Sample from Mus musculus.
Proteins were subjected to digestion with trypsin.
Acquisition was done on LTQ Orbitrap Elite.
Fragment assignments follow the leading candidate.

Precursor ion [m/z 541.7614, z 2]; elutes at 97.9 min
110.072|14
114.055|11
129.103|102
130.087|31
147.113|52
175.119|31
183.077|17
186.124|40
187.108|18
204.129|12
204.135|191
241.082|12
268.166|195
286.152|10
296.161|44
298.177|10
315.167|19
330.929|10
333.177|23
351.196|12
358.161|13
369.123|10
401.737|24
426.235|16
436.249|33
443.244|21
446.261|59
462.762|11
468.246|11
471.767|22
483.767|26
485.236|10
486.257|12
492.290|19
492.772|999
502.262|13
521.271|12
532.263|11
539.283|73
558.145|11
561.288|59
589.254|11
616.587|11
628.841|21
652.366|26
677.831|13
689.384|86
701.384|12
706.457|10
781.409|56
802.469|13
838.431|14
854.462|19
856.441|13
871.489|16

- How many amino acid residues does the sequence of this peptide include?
  The peptide is 9 residues long.

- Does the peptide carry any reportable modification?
  Yes, as follows: acetylation on the N-terminus and phosphorylation on S2.

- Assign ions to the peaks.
  147.11 → y1 +K
204.14 → y2 +G
333.18 → y3 +E
446.26 → y4 +L
561.29 → y5 +D
689.38 → y6 +K
802.47 → y7 +L
401.74 → y7^2
485.24 → y8^2 +S[Phospho]
114.06 → b1 +[Acetyl]-A
129.10 → y1-H2O
130.09 → y1-NH3
186.12 → y2-H2O
187.11 → y2-NH3
315.17 → y3-H2O
871.49 → y8-H3PO4
436.25 → y8-H3PO4^2
183.08 → b2-H3PO4
296.16 → b3-H3PO4
539.28 → b5-H3PO4
652.37 → b6-H3PO4
781.41 → b7-H3PO4
838.43 → b8-H3PO4
492.77 → prec-H3PO4^2
358.16 → int DLE
486.26 → int KDLE

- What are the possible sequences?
  [Acetyl]-AS[Phospho]LKDLEGK 99%